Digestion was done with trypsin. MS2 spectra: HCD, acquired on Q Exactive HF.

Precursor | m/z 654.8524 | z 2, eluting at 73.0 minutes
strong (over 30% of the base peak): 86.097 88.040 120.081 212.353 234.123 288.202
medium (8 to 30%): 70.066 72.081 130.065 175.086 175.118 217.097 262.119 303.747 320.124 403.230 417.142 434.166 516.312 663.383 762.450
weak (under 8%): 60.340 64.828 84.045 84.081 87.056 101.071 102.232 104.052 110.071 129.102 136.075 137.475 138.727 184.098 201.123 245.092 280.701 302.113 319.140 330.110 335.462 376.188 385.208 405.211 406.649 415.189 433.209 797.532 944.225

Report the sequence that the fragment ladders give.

Neutral precursor mass: 1307.690 Da, from m/z 654.8524 at charge 2+.

y series, read from the C-terminus, beginning at water plus a proton (19.018):
y1 175.118: +156.100 = R
y2 288.202: +113.084 = L/I
y3 403.230: +115.028 = D
y4 516.312: +113.082 = L/I
y5 663.383: +147.071 = F
y6 762.450: +99.067 = V
Whole peptide (MH+) minus the last y ion: 546.25 = a gap, not read here

b ladder (N-terminus first), start = proton (1.007):
b2 262.119: +261.112 = a mass that would fit F + N
b3 319.140: +57.021 = G
b4 434.166: +115.026 = D

From b 434.166, y 762.450 and the neutral mass: 113.09 = L/I

From these steps alone: [261.112 Da]GDLVFLDLR. Read L as L or I.

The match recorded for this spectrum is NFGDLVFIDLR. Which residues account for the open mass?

261.112 Da is NF, whose residues add up to 261.111.
Total: 1307.687 Da calculated, 1307.690 Da from the precursor.

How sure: high
Ion assignments:
immonium V 72.081
immonium L/I 86.097
a_1+ 87.056
immonium D 88.040
immonium F 120.081
y_1+ 175.118
a_2+ 234.123
b_2-NH3+ 245.092
b_2+ 262.119
y_2+ 288.202
b_3-NH3+ 302.113
b_3+ 319.140
internal-FGD 320.124
internal-FID 376.188
internal-GDLV 385.208
y_3+ 403.230
b_4-NH3+ 417.142
internal-FGDL 433.209
b_4+ 434.166
y_4+ 516.312
y_5+ 663.383
y_6+ 762.450